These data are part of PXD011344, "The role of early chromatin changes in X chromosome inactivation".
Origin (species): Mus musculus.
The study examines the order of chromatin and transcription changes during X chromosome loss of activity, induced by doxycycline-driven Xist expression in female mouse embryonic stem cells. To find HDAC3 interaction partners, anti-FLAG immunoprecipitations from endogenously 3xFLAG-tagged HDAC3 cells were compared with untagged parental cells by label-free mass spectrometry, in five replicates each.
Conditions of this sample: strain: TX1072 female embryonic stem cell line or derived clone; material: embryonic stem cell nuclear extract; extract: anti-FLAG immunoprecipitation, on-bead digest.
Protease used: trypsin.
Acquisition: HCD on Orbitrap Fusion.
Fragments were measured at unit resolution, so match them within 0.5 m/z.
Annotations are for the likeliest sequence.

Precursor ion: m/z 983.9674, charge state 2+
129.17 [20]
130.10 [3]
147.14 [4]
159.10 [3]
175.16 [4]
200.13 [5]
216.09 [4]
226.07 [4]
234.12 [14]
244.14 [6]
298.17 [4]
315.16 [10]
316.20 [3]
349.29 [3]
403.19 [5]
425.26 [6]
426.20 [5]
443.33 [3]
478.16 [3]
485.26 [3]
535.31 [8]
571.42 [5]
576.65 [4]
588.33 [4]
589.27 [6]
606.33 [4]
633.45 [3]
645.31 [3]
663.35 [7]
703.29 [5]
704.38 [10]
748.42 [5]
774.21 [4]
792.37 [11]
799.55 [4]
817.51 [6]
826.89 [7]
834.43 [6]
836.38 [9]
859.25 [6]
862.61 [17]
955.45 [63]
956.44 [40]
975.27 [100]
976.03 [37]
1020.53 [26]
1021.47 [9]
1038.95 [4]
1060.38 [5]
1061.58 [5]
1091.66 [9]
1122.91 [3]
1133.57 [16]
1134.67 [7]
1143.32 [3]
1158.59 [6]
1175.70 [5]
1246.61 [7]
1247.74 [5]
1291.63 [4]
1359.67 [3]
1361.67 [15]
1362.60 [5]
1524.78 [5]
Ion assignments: [(147.14, "y1"), (234.12, "y2"), (349.29, "y3"), (478.16, "y4"), (535.31, "y5"), (663.35, "y6"), (792.37, "y7"), (1020.53, "y9"), (1133.57, "y10"), (1246.61, "y11"), (1361.67, "y12"), (1524.78, "y13"), (826.89, "y14(2+)"), (862.61, "y15(2+)"), (244.14, "b2"), (315.16, "b3"), (443.33, "b4"), (606.33, "b5"), (834.43, "b7"), (1175.70, "b10"), (129.17, "y1-18"), (645.31, "y6-18"), (226.07, "b2-18"), (298.17, "b3-17"), (425.26, "b4-18"), (588.33, "b5-18"), (589.27, "b5-17"), (703.29, "b6-18"), (704.38, "b6-17"), (817.51, "b7-17"), (1158.59, "b10-17"), (975.27, "p-18(2+)"), (1021.47, "y9 iso1"), (1134.67, "y10 iso1"), (1247.74, "y11 iso1"), (1362.60, "y12 iso1")]
Ranking:
1. QDAKYDLILDEQGEDSK (confidence 0.99)
Modifications: none
Molecular formula: C83H131N21O34
Precursor mass error: +1.8 ppm
Matched intensity: 60%
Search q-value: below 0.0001
Observed mass: 1965.920 Da
Order taken from the database: Q1-D2, L9-D10